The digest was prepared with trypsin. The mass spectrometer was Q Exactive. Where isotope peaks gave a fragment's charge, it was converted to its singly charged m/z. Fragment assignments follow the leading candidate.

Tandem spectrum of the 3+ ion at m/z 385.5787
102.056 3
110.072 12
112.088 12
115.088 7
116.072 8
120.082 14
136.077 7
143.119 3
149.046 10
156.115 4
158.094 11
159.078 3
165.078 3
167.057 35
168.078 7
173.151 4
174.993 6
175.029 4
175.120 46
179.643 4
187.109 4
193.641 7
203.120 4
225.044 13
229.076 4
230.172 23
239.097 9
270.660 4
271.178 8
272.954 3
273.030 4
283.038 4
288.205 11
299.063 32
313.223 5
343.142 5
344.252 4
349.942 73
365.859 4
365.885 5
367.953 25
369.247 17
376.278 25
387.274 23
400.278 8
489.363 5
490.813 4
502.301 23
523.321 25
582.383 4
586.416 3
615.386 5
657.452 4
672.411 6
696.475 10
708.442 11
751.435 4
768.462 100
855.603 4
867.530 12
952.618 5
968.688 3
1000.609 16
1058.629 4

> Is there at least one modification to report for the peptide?
Reportable modification: yes; a TMT 6/10/11-plex tag on the N-terminus.

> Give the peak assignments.
- 175.120: y1 +R
- 288.205: y2 +L
- 387.274: y3 +V
- 502.301: y4 +D
- 615.386: y5 +L
- 672.411: y6 +G
- 193.641: b1++ +(+229.16)-R
- 768.462: b5
- 867.530: b6 +V
- 490.813: b7++ +L
- 158.094: y1-NH3
- 271.178: y2-NH3
- 523.321: b3-NH3
- 751.435: b5-NH3
- 112.088: immonium R-NH3
- 230.172: cleaved tag

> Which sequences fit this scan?
1) (+229.16)-RPGLDVLR (99%)